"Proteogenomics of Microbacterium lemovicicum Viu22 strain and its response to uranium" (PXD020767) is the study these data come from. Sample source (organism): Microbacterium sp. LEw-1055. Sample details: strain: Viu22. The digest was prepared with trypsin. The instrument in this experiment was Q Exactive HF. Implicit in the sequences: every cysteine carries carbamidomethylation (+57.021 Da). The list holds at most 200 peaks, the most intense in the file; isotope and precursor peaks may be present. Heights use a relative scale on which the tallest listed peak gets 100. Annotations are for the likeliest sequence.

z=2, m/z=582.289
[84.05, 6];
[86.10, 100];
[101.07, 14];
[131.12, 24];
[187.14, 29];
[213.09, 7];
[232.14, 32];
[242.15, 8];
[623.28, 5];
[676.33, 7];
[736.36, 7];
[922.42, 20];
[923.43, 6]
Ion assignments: y2 +GR = 232.14 | y5 +EFD = 623.28 | y6 +I = 736.36 | y8 +GE = 922.42 | b2 +IQ = 242.15 | E-H2O immonium = 84.05 | L/I immonium = 86.10 | Q immonium = 101.07 | y8 isotope = 923.43
Proposed sequence: IQGEIEFDGR (prob. 0.90)
Formula: C50H78N14O18; Observed mass: 1162.563 Da; Residues whose order the peaks leave open: I1-Q2, G3-E4, E6-D8, G9-R10